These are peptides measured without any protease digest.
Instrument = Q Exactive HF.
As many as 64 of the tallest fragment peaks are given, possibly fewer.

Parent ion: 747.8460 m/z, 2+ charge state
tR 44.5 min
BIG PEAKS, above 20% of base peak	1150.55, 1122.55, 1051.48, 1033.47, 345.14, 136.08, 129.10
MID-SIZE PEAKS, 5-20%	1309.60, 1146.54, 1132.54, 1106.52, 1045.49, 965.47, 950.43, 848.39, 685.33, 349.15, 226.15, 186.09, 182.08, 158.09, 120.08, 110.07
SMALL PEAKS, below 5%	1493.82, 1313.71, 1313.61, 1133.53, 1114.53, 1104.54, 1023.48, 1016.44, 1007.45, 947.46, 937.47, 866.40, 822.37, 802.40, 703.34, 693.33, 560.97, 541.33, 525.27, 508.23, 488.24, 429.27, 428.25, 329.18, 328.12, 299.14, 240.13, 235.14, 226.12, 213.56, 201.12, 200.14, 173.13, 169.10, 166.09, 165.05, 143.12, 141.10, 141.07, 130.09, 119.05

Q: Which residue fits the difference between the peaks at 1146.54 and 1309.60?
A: Gap of 163.06 observed, consistent with residue mass 163.06 for tyrosine (Y).

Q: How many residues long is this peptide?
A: It contains 12 residues.

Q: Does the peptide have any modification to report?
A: No, nothing to report.

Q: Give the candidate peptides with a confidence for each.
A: NAYTSREQTVYY 0.99

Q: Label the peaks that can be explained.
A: 136.08 [imm. Y]; 158.09 [a2]; 173.13 [int. TV-CO]; 182.08 [y1]; 186.09 [b2]; 201.12 [int. TV]; 329.18 [int. QTV]; 345.14 [y2]; 349.15 [b3]; 693.33 [b6]; 822.37 [b7]; 950.43 [b8]; 1023.48 [a9]; 1033.47 [b9-H2O]; 1045.49 [y8]; 1051.48 [b9]; 1122.55 [a10]; 1132.54 [b10-H2O]; 1133.53 [b10-NH3]; 1146.54 [y9]; 1150.55 [b10]; 1309.60 [y10]; 1313.61 [b11]

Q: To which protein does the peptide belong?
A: Mitochondrial-processing peptidase subunit beta (PMPCB, O75439, Homo sapiens), residues 131 to 142.